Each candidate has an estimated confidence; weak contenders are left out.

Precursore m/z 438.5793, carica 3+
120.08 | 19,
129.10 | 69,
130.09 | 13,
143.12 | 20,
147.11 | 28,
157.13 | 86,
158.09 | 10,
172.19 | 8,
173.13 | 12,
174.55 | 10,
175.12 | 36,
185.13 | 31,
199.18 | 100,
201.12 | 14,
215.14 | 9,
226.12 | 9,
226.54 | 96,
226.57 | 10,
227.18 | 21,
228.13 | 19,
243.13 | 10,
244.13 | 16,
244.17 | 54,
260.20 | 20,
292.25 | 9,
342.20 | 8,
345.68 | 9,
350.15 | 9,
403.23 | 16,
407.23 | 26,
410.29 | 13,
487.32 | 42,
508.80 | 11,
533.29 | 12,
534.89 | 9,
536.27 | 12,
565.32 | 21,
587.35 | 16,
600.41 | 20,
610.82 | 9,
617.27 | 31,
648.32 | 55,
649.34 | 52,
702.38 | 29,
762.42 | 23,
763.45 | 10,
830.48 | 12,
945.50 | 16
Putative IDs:
1) DGMKQGPLGGILK [high, 90%]
PTMs: none
Chemical formula: C57H100N16O17S
Monoisotopic mass: 1312.7173 Da
Mass error: -0.9 ppm
Share of listed intensity explained: 23%
Cleavages seen: 5 of 12
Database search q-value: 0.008
Measured neutral mass: 1312.716 Da
Order not fixed by the main ion series: D1-G6, G9-I11
Assigned peaks: 147.11 y1 +K | 260.20 y2 +L | 487.32 y5 +GGI | 244.17 y5^2+ | 600.41 y6 +L | 617.27 b6 | 129.10 y1-H2O | 130.09 y1-NH3
Another precursor seems to contribute: ALAIDKDALLDR/3 at m/z 438.59, with 175.12 y1 | 185.13 b2 | 403.23 y3 | 587.35 y5 | 702.38 y6 | 830.48 y7 | 945.50 y8

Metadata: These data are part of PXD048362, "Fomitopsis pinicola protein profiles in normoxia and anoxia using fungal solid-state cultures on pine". Sample organism: Fomitopsis pinicola. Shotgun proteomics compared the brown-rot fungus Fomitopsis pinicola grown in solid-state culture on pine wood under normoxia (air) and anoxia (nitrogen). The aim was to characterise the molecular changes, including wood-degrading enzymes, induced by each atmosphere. Proteins run briefly into SDS-PAGE, excised as a single band, trypsin digested; peptides analysed by LC-MS/MS on an Orbitrap (Q-Exactive HF / Exploris 480). Enzyme used for proteolysis: trypsin. Tandem mass spectra were obtained on Orbitrap Exploris 480.